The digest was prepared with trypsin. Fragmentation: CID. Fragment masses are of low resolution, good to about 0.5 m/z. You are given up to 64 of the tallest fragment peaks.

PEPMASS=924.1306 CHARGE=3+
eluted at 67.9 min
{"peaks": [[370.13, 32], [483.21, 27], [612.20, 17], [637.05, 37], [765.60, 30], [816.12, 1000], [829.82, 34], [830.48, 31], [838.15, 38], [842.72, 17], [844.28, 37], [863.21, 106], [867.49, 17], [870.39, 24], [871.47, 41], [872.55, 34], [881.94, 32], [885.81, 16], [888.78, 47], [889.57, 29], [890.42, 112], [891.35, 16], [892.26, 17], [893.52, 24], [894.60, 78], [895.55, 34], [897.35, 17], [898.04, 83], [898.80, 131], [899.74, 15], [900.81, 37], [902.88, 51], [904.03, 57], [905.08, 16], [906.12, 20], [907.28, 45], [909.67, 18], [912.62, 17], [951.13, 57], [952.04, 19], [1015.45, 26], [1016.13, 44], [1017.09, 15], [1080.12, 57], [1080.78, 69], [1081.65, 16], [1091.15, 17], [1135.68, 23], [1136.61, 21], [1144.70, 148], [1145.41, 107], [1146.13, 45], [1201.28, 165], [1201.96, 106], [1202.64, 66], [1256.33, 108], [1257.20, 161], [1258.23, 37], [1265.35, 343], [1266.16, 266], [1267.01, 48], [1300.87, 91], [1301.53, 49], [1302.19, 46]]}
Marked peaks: 370.13 = b3, 483.21 = b4, 637.05 = y11^2+, 765.60 = y13^2+, 829.82 = y14^2+, 870.39 = b7, 871.47 = y7, 894.60 = y15^2+, 951.13 = y16^2+, 1015.45 = y17^2+, 1080.12 = y18^2+, 1144.70 = y19^2+, 1201.28 = y20^2+, 1256.33 = b21^2+ or y21-H2O^2+, 1265.35 = y21^2+, 1300.87 = y22^2+
Best match: (+57.02)-IAQLEEELEEEQGNTELINDRLK (prob. 85%)
PTMs: carbamidomethylation on the N-terminus
Intensity explained: 28%
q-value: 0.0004
Order taken from the database: E11-Q12, G13-E16, L17-K23